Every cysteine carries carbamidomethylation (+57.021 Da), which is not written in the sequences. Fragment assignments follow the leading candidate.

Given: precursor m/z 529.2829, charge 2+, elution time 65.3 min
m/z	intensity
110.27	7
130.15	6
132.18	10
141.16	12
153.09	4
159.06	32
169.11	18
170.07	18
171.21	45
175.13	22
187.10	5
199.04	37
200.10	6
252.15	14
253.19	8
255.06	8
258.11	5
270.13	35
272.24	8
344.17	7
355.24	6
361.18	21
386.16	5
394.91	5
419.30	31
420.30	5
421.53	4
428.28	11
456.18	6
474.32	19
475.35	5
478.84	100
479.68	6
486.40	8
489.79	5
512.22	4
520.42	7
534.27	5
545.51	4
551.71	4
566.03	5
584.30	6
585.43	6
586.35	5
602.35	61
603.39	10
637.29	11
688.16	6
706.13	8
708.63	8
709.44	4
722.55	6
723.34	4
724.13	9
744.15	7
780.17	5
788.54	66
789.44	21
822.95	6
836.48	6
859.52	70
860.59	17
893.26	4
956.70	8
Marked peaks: 159.06 (Imm-W); 171.21 (a2); 175.13 (y1); 199.04 (b2); 252.15 (b3-H2O); 270.13 (b3); 344.17 (y2-NH3); 361.18 (y2); 394.91 (y5^2); 428.28 (a4); 456.18 (b4); 474.32 (y3); 475.35 (y3 isotope); 478.84 (y7^2); 520.42 (p-H2O^2); 584.30 (b5); 602.35 (y4); 603.39 (y4 isotope); 788.54 (y5); 789.44 (y5 isotope); 859.52 (y6); 860.59 (y6 isotope)
Best match: TPAWQIWR, 0.99
PTMs: none | Elemental formula: C51H72N14O11 | Precursor error: +0.7 ppm | Residues whose order the peaks leave open: none

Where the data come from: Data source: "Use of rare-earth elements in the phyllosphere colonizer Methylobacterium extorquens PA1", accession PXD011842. Sample origin: Methylorubrum extorquens PA1. Conditions of this sample: strain: PA1; material: bacterial cells. Enzymatic digestion was performed using trypsin. MS2 spectra: HCD, acquired on Orbitrap Fusion. Fragment tolerance: 0.5 m/z.